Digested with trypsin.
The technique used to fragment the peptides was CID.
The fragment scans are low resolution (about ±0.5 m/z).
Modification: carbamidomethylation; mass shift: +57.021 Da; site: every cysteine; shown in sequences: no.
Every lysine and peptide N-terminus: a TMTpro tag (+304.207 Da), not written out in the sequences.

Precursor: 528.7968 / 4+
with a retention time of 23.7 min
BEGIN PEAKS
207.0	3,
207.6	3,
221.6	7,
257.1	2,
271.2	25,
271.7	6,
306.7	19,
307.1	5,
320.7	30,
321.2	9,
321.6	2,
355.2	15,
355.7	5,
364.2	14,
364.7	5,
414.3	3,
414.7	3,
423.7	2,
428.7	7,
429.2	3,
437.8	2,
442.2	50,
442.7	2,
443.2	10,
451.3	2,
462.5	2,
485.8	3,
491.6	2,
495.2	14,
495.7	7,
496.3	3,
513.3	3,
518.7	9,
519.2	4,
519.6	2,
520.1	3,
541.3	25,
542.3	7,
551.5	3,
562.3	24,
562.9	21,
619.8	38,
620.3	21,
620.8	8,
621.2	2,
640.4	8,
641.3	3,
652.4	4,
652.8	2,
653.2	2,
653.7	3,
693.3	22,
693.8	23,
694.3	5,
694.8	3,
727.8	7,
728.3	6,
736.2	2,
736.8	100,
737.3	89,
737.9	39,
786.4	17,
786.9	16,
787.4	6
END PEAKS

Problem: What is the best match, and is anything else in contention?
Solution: HVVSFDSSRPTSGK [0.99]

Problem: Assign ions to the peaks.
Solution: 271.2 (b2++); 320.7 (b3++); 364.2 (b4++); 414.3 (a1); 442.2 (b1); 451.3 (y1); 495.2 (b6++); 513.3 (a2); 518.7 (y7++ or y12-H2O+++); 541.3 (b2); 542.3 (b2 isotope); 562.3 (y8++); 619.8 (y9++); 640.4 (b3); 641.3 (b3 isotope); 693.8 (y10++); 736.8 (y11++); 786.4 (y12++)

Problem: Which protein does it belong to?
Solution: Zinc finger protein Aiolos (IKZF3, Q9UKT9), residues 104 to 117.

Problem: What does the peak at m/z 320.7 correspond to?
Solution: Peak at m/z 320.7, assigned b3++: the first 3 residues (HVV), charge 2+.